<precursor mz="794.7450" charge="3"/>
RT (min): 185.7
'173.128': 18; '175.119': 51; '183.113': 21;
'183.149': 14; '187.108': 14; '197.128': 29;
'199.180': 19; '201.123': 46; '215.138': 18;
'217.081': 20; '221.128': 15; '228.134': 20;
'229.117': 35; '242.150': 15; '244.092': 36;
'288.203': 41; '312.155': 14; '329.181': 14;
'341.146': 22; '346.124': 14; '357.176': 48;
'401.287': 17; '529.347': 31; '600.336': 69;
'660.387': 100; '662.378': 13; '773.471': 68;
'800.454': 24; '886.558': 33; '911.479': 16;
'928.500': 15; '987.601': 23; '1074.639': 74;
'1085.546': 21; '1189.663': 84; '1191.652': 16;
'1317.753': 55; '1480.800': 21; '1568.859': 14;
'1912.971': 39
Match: LDQLSEESYKDSTLIMQLLR
Assignment confidence: secure, 99%
Modifications: none
Molecular formula: C103H172N26O36S
Calculated mass: 2381.2148 Da
Precursor error: -0.7 ppm
Explained intensity: 73%
Backbone bonds with an ion: 15 of 19
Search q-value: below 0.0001
Source protein: 14-3-3 epsilon (Q9U491)
Protein's organism: Schistosoma mansoni
Observed mass: 2381.213 Da
Fragment ions: 175.119 y1, 288.203 y2, 401.287 y3, 529.347 y4, 660.387 y5, 773.471 y6, 886.558 y7, 987.601 y8, 1074.639 y9, 1189.663 y10, 1317.753 y11, 1480.800 y12, 1912.971 y16, 229.117 b2, 357.176 b3, 201.123 a2, 329.181 a3, 197.128 TL-H2O internal, 215.138 TL internal, 217.081 SE internal, 242.150 QL internal, 244.092 DQ internal, 346.124 SEE internal

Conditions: Sampled organism(s): Schistosoma mansoni. Peptides were produced with trypsin as the protease.